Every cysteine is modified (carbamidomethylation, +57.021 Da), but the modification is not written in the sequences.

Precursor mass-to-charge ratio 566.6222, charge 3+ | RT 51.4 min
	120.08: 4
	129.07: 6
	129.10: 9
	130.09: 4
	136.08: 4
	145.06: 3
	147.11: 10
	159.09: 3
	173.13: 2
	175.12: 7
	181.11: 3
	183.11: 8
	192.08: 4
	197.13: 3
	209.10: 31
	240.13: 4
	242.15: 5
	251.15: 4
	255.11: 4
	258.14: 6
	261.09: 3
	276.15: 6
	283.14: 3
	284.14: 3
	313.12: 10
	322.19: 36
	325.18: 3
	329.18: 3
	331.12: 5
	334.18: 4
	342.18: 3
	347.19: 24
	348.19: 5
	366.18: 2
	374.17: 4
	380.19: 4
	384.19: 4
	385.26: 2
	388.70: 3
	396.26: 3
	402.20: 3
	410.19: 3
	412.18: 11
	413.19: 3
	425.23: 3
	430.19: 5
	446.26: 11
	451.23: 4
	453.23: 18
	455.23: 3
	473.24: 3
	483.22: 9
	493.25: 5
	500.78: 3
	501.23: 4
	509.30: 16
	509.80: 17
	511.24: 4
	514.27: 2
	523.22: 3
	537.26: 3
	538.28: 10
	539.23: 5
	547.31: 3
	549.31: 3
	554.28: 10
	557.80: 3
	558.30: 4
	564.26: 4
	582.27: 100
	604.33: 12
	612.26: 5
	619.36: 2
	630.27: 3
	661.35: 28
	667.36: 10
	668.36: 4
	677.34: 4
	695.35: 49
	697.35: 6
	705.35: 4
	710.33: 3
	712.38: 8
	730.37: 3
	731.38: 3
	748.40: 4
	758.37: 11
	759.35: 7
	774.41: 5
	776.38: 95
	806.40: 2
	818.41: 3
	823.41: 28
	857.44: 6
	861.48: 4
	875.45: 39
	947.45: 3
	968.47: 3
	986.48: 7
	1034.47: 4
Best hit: not identified

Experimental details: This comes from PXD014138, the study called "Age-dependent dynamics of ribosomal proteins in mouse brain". The origin of the sample is Mus musculus. Sample conditions: strain: CD-1 IGS. The digesting enzyme was trypsin. For these measurements the instrument was Orbitrap Fusion.